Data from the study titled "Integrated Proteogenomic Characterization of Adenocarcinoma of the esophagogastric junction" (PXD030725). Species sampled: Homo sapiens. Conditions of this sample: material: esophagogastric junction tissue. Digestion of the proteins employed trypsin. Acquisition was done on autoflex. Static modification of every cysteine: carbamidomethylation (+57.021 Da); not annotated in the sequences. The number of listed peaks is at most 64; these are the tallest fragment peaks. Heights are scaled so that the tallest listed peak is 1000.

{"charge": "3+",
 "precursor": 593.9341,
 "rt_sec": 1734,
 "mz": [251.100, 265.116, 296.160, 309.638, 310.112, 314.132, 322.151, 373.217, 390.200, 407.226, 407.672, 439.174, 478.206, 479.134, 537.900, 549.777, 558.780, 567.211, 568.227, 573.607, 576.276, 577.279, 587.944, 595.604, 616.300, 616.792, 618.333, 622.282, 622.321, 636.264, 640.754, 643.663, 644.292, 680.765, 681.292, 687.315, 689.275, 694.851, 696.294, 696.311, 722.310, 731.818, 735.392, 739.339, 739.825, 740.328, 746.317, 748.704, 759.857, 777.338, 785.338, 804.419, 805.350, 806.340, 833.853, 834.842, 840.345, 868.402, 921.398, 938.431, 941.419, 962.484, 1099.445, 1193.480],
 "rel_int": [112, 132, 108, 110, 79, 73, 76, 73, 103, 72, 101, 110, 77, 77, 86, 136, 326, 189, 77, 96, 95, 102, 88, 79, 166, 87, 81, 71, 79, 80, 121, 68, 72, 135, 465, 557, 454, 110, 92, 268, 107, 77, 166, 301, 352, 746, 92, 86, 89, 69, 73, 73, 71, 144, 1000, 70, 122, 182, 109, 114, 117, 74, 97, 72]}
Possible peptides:
1. LGMSCDGPFKPDHYR, 0.99
Chemical formula: C77H114N22O23S2; Calculated mass: 1778.7869 Da; Mass error: -3.6 ppm; Bond coverage: 8 of 14; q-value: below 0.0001; Source protein: Adenosylhomocysteinase (AHCY, P23526); Position in protein: 417-431; Observed mass: 1778.780 Da; Residues the ladder does not order: G7-P8, F9-K10, P11-R15
Ion assignments: 833.853 y14^2 | 687.315 y5 | 739.825 y12^2 | 558.780 y9^2 | 696.311 y11^2 | 616.300 y10^2 | 549.777 y9-18^2 | 587.944 p-18^3 | 962.484 y7 | 805.350 y13^2